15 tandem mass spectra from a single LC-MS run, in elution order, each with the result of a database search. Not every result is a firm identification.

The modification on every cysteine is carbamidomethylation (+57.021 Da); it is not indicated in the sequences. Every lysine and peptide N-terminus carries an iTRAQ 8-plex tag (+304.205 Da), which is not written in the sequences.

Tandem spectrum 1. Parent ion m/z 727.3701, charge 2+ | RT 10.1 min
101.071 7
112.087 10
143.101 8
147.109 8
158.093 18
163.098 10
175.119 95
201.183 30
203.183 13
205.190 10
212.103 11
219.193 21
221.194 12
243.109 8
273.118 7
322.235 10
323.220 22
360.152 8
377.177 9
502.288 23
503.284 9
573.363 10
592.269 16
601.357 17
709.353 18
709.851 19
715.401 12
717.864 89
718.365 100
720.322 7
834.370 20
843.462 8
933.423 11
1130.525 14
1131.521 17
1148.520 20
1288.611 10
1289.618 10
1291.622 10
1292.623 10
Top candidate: TNVNQSQSDR via the M+1 peak
Match confidence: 99%
Fragment assignments: imm. Q 101.071, imm. R-NH3 112.087, y1-NH3 158.093, y1 175.119, int. NQ 243.109, y2-NH3 273.118, y3-NH3 360.152, y3 377.177, b2-H2O 502.288, y5 592.269, b3-H2O 601.357, b4-H2O 715.401, p-H2O++ 717.864, p-NH3++ 718.365, y6 720.322, y7 834.370, b5-H2O 843.462

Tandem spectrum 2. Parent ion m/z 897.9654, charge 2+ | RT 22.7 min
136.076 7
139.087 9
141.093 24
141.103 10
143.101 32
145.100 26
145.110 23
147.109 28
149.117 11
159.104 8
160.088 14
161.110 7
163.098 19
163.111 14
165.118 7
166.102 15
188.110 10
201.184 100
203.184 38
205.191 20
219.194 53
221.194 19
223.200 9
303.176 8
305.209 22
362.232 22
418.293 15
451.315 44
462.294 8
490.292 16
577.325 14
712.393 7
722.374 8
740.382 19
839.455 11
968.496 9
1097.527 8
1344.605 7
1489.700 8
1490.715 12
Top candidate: GQSYVEEMDK via the M+1 peak
Match confidence: 99%
Fragment assignments: imm. Y 136.076, tag ion 305.209, b1 362.232, y1 451.315, a2 462.294, b2 490.292, b3 577.325, a4 712.393, b4-H2O 722.374, b4 740.382, b5 839.455, b6 968.496, b7 1097.527

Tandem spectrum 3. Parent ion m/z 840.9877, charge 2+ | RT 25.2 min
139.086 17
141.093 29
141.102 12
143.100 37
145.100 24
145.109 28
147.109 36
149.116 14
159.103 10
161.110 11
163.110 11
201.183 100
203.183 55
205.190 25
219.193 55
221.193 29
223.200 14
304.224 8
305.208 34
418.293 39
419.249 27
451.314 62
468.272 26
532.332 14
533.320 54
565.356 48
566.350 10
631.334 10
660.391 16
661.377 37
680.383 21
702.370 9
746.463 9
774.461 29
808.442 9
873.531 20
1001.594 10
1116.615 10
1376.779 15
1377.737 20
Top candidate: IDQLVQN(deam)NK
Match confidence: 99%
Fragment assignments: tag ion 305.208, b1 418.293, y1 451.314, b2 533.320, y2 565.356, b3 661.377, y3 680.383, a4 746.463, b4 774.461, y4 808.442, b5 873.531, b6 1001.594, b7 1116.615

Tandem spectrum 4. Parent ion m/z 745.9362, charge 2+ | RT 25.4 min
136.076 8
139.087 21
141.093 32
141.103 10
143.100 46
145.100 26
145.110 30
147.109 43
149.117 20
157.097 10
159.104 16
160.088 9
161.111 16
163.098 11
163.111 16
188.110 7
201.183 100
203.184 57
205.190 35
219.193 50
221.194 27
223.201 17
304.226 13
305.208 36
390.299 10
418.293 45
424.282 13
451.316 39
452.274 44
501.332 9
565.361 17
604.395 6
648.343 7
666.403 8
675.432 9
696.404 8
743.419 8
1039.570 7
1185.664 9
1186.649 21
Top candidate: ITIDYEK via the M+1 peak
Match confidence: 25%
Fragment assignments: imm. Y 136.076, a1 390.299, b1 418.293, y1 451.316, b2-H2O 501.332, y3 743.419, b6 1039.570

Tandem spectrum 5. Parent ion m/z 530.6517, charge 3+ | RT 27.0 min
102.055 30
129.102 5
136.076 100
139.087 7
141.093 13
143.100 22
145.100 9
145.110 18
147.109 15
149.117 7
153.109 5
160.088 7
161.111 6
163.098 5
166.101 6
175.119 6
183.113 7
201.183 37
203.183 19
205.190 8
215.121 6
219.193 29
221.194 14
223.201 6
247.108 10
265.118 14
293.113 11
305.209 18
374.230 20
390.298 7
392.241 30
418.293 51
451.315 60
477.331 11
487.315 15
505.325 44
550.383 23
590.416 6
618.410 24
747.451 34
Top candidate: SLIEYEVK via the M+1 peak
Match confidence: 99%
Fragment assignments: imm. E 102.055, imm. Y 136.076, int. EY-CO 265.118, int. EY 293.113, tag ion 305.209, b1 392.241, y1 451.315, a2 477.331, b2-H2O 487.315, b2 505.325, y2 550.383, a3 590.416, b3 618.410, b4 747.451

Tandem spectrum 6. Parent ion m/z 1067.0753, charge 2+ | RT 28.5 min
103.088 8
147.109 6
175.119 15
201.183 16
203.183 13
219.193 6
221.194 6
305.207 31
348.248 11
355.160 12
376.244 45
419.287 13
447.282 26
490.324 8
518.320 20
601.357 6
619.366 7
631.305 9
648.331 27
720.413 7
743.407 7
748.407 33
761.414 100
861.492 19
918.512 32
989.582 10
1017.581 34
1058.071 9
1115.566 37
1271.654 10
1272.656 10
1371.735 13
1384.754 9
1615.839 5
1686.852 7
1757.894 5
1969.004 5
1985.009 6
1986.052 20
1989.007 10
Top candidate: AAATELGVPAADIPTSTSR via the M+1 peak
Match confidence: 99%
Fragment assignments: y1 175.119, a1 348.248, int. PAAD 355.160, b1 376.244, a2 419.287, b2 447.282, a3 490.324, b3 518.320, b4-H2O 601.357, b4 619.366, y6-NH3 631.305, y6 648.331, a5 720.413, y7-H2O 743.407, b5 748.407, y7 761.414, b6 861.492, b7 918.512, a8 989.582, b8 1017.581, p-NH3++ 1058.071, y11 1115.566, y13 1271.654, y13 13C 1272.656, b12 1371.735, y14 1384.754

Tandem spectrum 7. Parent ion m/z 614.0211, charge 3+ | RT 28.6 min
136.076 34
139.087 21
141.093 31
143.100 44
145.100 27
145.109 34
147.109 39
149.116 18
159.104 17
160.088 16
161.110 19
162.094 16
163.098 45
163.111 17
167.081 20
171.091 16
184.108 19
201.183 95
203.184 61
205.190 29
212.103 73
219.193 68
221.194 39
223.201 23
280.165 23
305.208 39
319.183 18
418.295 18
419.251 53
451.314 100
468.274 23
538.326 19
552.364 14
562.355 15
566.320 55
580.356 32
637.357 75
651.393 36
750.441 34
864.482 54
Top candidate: NFALNPNLAEK via the M+1 peak
Match confidence: 95%
Other possibilities: NFALNPN(deam)LAEK (prob. 5%)
Fragment assignments (first sequence): tag ion 305.208, b1 419.251, y1 451.314, a2 538.326, b2 566.320, y2 580.356, b3 637.357, y3 651.393, b4 750.441, b5 864.482

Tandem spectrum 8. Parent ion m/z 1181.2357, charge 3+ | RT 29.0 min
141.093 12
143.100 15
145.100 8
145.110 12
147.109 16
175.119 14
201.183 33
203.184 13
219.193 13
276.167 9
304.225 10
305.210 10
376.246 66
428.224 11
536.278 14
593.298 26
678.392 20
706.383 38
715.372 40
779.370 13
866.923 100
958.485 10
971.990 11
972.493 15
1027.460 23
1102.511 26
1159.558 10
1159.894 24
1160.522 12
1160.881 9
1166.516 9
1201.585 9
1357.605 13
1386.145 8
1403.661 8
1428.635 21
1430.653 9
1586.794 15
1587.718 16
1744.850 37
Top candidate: ACGLPGVRPGTSCDPIMTTVGSQDTTGPM(ox)TR via the M+1 peak
Match confidence: 90%
Fragment assignments: y1 175.119, y2 276.167, tag ion 305.210, b1 376.246, b2 536.278, b3 593.298, a4 678.392, b4 706.383, y7-CH4SO 715.372, y7 779.370, b14++ 866.923, b16++ 971.990, b16++ 13C 972.493, y11-CH4SO 1102.511, p-CH4SO+++ 1159.558, p-CH4SO+++ 13C 1159.894, y11 1166.516, y12-CH4SO 1201.585, y17-CH4SO 1744.850

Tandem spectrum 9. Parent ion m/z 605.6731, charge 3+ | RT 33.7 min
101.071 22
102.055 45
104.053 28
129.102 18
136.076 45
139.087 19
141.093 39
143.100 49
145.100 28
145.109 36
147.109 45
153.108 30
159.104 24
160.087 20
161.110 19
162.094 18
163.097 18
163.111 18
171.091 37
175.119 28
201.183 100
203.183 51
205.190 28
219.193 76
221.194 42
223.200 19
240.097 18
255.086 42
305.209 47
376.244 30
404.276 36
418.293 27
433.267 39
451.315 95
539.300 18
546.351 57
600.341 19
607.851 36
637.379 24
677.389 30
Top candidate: AGLMEQLEGEK via the M+2 peak
Match confidence: 98%
Fragment assignments: imm. Q 101.071, imm. E 102.055, imm. M 104.053, tag ion 305.209, b1 376.244, b2 433.267, y1 451.315, b3 546.351, y3 637.379, b4 677.389

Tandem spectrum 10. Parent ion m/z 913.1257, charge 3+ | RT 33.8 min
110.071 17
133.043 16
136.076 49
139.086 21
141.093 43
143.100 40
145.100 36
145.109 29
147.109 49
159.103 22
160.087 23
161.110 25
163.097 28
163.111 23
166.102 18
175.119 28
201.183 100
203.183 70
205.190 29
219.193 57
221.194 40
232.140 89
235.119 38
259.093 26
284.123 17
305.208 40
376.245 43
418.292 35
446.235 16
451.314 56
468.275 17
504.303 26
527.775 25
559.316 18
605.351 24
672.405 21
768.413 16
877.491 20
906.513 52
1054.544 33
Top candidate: AQTYSQALCGPEGYPHLIVDGR via the M+1 peak
Match confidence: 99%
Fragment assignments: imm. H 110.071, imm. C(cam) 133.043, imm. Y 136.076, y1 175.119, y2 232.140, int. GPE 284.123, b1 376.245, y4 446.235, b2 504.303, y5 559.316, b3 605.351, y6 672.405, b4 768.413, y8 906.513, b7 1054.544

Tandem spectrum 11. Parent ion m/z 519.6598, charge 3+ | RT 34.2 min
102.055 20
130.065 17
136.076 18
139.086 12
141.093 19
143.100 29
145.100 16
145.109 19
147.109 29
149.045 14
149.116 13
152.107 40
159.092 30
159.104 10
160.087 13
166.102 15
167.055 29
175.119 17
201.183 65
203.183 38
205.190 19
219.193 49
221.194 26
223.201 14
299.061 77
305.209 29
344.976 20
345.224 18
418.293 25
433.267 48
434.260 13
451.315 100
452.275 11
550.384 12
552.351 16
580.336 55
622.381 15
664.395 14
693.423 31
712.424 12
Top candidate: QFLIEAVK via the M+1 peak
Match confidence: 98%
Fragment assignments: imm. E 102.055, tag ion 305.209, b1 433.267, y1 451.315, y2 550.384, b2 580.336, b3 693.423

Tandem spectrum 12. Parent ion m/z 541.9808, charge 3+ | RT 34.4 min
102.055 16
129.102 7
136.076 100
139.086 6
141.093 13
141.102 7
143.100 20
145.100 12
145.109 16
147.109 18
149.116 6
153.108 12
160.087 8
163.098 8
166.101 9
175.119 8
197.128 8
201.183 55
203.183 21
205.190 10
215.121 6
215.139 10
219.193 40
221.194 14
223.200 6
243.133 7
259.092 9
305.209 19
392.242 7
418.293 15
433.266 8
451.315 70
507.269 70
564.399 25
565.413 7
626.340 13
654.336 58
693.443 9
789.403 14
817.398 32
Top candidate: SDFYLELK via the M+1 peak
Match confidence: 99%
Fragment assignments: imm. E 102.055, imm. Y 136.076, int. LE-CO 215.139, int. LE 243.133, tag ion 305.209, b1 392.242, y1 451.315, b2 507.269, y2 564.399, a3 626.340, b3 654.336, y3 693.443, a4 789.403, b4 817.398

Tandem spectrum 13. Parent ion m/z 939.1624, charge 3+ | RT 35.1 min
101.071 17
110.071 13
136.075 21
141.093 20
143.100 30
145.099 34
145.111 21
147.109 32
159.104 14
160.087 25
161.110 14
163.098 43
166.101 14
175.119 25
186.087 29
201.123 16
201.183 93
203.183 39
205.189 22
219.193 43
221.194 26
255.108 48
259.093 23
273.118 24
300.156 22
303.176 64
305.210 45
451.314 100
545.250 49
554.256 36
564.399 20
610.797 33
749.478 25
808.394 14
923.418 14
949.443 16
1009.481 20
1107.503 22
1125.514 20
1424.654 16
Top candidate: SGETEDTTIADLAVATN(deam)AGQIK via the M+1 peak
Match confidence: 65%
Other possibilities: SGETEDTTIADLAVATNAGQIK via the M+2 peak (prob. 25%)
Fragment assignments (first sequence): imm. Q 101.071, tag ion 305.210, y1 451.314, y2 564.399, y4 749.478, b5 808.394, b6 923.418, b8-H2O 1107.503, b8 1125.514, b11 1424.654

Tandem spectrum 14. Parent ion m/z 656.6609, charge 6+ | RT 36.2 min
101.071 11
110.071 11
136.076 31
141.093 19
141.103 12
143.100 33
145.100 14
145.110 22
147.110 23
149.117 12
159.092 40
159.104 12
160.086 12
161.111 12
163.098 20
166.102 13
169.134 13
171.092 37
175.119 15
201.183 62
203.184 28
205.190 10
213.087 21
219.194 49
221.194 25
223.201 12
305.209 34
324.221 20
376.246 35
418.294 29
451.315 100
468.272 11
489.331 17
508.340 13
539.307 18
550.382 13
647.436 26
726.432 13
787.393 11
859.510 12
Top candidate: AIQYVQSHPDEVCPAGWQEGDATMVPDPVK via the M+2 peak
Match confidence: 35%
Other possibilities: AIQYVQ(deam)SHPDEVCPAGWQEGDATMVPDPVK via the M+1 peak (prob. 10%); AIQ(deam)YVQSHPDEVCPAGWQEGDATMVPDPVK via the M+1 peak (prob. 10%)
Fragment assignments (first sequence): imm. Q 101.071, imm. H 110.071, imm. Y 136.076, imm. W 159.092, tag ion 305.209, y3++ 324.221, b1 376.246, y1 451.315, b2 489.331, y2 550.382, y3 647.436, p^5 787.393, y5 859.510

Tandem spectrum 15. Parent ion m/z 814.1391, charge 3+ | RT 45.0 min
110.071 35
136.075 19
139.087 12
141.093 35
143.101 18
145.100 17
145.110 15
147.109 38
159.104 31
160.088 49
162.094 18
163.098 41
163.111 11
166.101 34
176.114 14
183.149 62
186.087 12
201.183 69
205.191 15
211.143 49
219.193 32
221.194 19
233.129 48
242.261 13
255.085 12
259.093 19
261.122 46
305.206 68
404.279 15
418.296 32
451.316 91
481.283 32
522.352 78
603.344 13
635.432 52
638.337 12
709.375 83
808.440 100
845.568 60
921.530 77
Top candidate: EGFAVLPYINADPLLAK via the M+1 peak
Match confidence: 90%
Other possibilities: EGFAVLPYIN(deam)ADPLLAK (prob. 10%)
Fragment assignments (first sequence): imm. Y 136.075, y1 451.316, y2 522.352, y3 635.432, b3 638.337, b4 709.375, b5 808.440, y5 845.568, b6 921.530

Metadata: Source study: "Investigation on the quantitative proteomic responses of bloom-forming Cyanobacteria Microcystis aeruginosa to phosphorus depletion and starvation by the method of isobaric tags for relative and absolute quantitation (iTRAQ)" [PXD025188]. The sample was obtained from Microcystis aeruginosa. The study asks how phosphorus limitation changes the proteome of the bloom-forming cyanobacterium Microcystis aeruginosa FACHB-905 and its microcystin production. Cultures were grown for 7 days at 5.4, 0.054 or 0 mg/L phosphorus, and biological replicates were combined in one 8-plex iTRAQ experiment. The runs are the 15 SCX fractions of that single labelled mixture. Sample conditions: strain: FACHB-905; material: cells; medium: BG-11 with varied phosphorus; time: 7 days; mixed conditions: phosphorus 5.4 mg/L (2 replicates), 0.054 mg/L (3 replicates), 0 mg/L (3 replicates); fraction: SCX fraction 7. The protease here was trypsin. MS instrument: Q Exactive HF | fragmentation: HCD.